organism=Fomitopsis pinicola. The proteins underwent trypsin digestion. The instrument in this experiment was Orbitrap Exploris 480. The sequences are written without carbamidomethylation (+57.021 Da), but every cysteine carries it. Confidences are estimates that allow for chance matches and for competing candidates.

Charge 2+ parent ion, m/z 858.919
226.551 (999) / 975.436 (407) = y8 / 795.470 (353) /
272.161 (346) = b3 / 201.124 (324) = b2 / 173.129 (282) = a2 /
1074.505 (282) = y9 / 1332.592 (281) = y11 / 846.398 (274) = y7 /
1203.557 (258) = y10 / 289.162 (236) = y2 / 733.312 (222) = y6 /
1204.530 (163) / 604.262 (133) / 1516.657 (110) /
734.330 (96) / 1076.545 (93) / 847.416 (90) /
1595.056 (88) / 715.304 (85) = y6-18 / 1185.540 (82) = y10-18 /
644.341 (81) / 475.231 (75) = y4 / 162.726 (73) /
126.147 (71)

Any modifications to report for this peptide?
Modifications to report: none.

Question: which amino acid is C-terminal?
Arginine, R.

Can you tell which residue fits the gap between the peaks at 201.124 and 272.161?
The gap amounts to 71.037; the matching residue is alanine (A) at residue mass 71.037.

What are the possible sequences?
1) SIALEEVELEEADNR, confident

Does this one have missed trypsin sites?
No missed sites.

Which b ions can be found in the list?
b2 and b3.

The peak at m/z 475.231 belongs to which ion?
At m/z 475.231 the ion is y4, which denotes the last 4 residues (ADNR), charge 1+.

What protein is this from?
DnaJ-domain-containing protein (FOMPIDRAFT_1023061, S8FK32, Fomitopsis schrenkii), residues 359 to 373.